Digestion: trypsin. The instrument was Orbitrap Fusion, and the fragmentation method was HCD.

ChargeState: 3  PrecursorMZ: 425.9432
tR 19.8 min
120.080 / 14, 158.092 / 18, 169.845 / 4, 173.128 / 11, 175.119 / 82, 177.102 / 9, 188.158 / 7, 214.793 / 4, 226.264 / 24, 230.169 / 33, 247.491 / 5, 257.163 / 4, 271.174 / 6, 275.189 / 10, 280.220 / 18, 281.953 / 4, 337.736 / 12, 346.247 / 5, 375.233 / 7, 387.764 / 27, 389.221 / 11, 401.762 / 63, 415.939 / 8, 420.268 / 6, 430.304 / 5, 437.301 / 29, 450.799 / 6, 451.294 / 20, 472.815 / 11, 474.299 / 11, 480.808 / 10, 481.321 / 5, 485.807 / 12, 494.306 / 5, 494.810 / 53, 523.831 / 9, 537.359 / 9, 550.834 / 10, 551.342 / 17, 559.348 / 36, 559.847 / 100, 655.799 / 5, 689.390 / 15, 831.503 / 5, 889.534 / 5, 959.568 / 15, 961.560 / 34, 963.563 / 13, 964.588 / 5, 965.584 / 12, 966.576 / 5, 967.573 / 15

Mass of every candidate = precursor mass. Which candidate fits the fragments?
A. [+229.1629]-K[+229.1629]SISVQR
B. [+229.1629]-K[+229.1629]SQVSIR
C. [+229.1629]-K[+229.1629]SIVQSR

Candidate B. Matched ions (b and y): 3 for A, 8 for B and 3 for C.

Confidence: firm, 99%
Fragment assignments: y1-NH3 at 158.092 | y1 at 175.119 | tag ion at 230.169 | y2-NH3 at 271.174 | b2²⁺ at 337.736 | y3 at 375.233 | b3²⁺ at 401.762 | prec-NH3³⁺ at 420.268 | b4²⁺ at 451.294 | y4 at 474.299 | b5-H2O²⁺ at 485.807 | b5²⁺ at 494.810 | y6 at 689.390